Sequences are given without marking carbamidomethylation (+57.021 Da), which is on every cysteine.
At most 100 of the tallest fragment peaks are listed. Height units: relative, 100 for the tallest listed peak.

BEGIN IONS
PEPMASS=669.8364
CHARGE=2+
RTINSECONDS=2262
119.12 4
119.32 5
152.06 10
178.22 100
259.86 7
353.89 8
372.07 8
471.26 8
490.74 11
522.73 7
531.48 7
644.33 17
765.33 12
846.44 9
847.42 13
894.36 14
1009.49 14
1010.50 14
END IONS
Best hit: SK(gg)YTTPSGEVR, 0.90
Chemical formula: C56H91N17O21; Theoretical neutral mass: 1337.6575 Da; Precursor error: +0.5 ppm; Intensity explained: 20%; Observed mass: 1337.658 Da; Order taken from the database: S1-K2, P6-R11
Explained peaks: 644.33 is y6 | 846.44 is y8 | 1009.49 is y9 | 1010.50 is y9 isotope

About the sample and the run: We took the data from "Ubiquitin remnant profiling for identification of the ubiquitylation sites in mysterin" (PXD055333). Source organism: Homo sapiens. Recorded for this sample: strain: HEK293T; material: cells; genotype: mysterin wild type overexpression; extract: K-ε-GG ubiquitin remnant peptide enrichment. Digestion enzyme: trypsin. Mass spectrometer Orbitrap Fusion Lumos, fragmentation HCD.